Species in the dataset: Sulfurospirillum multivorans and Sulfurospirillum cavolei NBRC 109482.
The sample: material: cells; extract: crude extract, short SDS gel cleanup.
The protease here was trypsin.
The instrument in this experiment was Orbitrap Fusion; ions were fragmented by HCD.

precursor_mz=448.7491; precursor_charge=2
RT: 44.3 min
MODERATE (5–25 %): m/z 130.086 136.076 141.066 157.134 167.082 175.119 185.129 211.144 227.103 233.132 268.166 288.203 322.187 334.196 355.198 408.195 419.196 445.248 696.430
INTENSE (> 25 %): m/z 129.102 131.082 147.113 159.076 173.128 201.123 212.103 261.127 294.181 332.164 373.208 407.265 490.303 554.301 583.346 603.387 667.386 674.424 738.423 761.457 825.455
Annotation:
147.11 y1
294.18 y2
407.27 y3
554.30 y4
667.39 y5
334.20 y5++
738.42 y6
825.46 y7
159.08 b2
129.10 y1-H2O
130.09 y1-NH3
490.30 y4-CH4SO
603.39 y5-CH4SO
674.42 y6-CH4SO
761.46 y7-CH4SO
141.07 b2-H2O
212.10 b3-H2O
131.08 a2
157.13 internal-AL-CO
185.13 internal-AL
233.13 internal-LM[Oxidation]-CO
261.13 internal-LM[Oxidation]
332.16 internal-ALM[Oxidation]
408.20 internal-M[Oxidation]IF
419.20 internal-SALM[Oxidation]
445.25 internal-ALM[Oxidation]I
Peptide call: ASALM[Oxidation]IFK, 0.99
Modified residues: oxidation on M5
Formula: C41H69N9O11S
Mass error: -0.1 ppm
Matched intensity: 71%
Bond coverage: 7 of 7
Source protein: D-lactate dehydrogenase (cytochrome) (SMUL_0787, A0AA86DYV9)
Location: 273-280
Taxon: Sulfurospirillum multivorans